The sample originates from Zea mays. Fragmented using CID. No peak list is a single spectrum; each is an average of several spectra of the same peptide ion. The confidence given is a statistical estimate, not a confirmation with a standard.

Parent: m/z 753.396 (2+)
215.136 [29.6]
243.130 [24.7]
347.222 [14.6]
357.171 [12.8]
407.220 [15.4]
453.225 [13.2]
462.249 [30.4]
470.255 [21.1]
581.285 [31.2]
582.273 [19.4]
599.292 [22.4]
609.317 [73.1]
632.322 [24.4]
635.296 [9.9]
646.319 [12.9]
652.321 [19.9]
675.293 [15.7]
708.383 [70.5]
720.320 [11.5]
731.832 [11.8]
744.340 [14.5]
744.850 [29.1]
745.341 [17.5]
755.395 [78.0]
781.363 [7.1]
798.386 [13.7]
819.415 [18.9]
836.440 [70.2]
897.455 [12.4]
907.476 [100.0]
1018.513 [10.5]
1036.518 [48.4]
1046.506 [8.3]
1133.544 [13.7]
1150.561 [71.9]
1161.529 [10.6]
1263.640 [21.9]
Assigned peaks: 347.222: y3+, 462.249: y4+, 609.317: y5+, 708.383: y6+, 836.440: y7+, 907.476: y8+, 1036.518: y9+, 1150.561: y10+, 1263.640: y11+, 632.322: y11++, 243.130: b2+, 470.255: b4+, 599.292: b5+, 798.386: b7+, 897.455: b8+, 819.415: y7-NH3+, 1018.513: y9-H2O+, 1133.544: y10-NH3+, 453.225: b4-NH3+, 581.285: b5-H2O+, 582.273: b5-NH3+, 652.321: b6-H2O+, 781.363: b7-NH3+, 215.136: a2+, 357.171: internal LNE
Sequence: ELLNEAQVFDLSK - almost certain
Modified residues: none
Formula: C67H108N16O23
Explained intensity: 77%
Bond coverage: 9 of 12